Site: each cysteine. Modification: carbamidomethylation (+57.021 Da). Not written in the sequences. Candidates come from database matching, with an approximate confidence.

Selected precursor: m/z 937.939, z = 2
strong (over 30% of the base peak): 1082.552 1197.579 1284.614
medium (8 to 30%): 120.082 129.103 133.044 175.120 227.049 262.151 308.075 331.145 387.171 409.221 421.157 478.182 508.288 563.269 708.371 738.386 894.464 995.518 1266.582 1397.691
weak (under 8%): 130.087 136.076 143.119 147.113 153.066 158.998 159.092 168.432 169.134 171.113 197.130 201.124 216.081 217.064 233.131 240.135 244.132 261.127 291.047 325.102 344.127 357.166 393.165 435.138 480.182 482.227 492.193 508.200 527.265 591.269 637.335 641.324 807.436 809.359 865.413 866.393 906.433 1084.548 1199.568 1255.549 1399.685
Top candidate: AVCM(ox)ISN(deam)STSVAEVFSR
P(correct): 99%
Runners-up: n/a
Mods: oxidation on M4 and deamidation on N7
Formula: C77H127N21O29S2
Intensity explained: 76%
Backbone bonds with an ion: 15 of 16
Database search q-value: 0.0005
Measured neutral mass: 1873.863 Da
Order not shown by the fragments: A1-V2
What each peak is:
120.082  Imm-F
133.044  Imm-C(cam)
143.119  a2
171.113  b2
175.120  y1
201.124  internal-IS
233.131  internal-M(ox)I-CO
261.127  internal-M(ox)I
262.151  y2
308.075  internal-CM(ox)
331.145  b3
409.221  y3
421.157  internal-CM(ox)I
478.182  b4
508.288  y4
527.265  b5-CH4SO
563.269  a5
591.269  b5
637.335  y5
708.371  y6
807.436  y7
894.464  y8
995.518  y9
1082.552  y10
1197.579  y11
1266.582  y12-H2O
1284.614  y12
1397.691  y13

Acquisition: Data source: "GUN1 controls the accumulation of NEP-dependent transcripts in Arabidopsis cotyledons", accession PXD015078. The sample was obtained from Arabidopsis thaliana. Peptides were produced with trypsin as the protease. The experiment used Q Exactive as its mass spectrometer.